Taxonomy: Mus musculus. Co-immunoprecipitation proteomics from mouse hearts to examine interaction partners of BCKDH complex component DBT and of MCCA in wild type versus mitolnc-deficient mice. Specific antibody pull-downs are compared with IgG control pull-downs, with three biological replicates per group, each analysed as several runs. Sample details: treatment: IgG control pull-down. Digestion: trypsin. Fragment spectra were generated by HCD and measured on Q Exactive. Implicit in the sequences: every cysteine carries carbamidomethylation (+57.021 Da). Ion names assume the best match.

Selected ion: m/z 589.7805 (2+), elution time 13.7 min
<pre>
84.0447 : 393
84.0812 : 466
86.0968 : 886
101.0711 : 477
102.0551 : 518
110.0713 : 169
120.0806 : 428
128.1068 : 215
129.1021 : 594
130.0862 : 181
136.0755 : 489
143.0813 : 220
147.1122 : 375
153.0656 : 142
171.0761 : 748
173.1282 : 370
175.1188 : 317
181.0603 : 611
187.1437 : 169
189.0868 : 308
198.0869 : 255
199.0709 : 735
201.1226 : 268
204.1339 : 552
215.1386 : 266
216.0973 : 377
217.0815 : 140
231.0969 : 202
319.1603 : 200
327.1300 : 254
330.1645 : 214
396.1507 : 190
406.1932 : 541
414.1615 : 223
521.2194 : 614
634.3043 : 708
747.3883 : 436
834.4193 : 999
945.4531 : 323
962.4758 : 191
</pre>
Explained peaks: 147.11: y1 +K, 204.13: y2 +G, 319.16: y3 +D, 406.19: y4 +S, 521.22: y5 +D, 634.30: y6 +L, 747.39: y7 +L, 834.42: y8 +S, 962.48: y9 +Q, 217.08: b2 +[Acetyl]-SS, 129.10: y1-H2O, 130.09: y1-NH3, 945.45: y9-NH3, 199.07: b2-H2O, 327.13: b3-H2O, 414.16: b4-H2O, 102.06: a1, 189.09: a2, 173.13: int(SL-CO), 198.09: int(SQ-H2O), 201.12: int(SL), 216.10: int(SQ), 84.04: imm. Q-NH3, 84.08: imm. K-NH3, 86.10: imm. L/I, 101.07: imm. Q
Best hit: [Acetyl]-SSQSLLDSDGK - 80% or none of these - 20%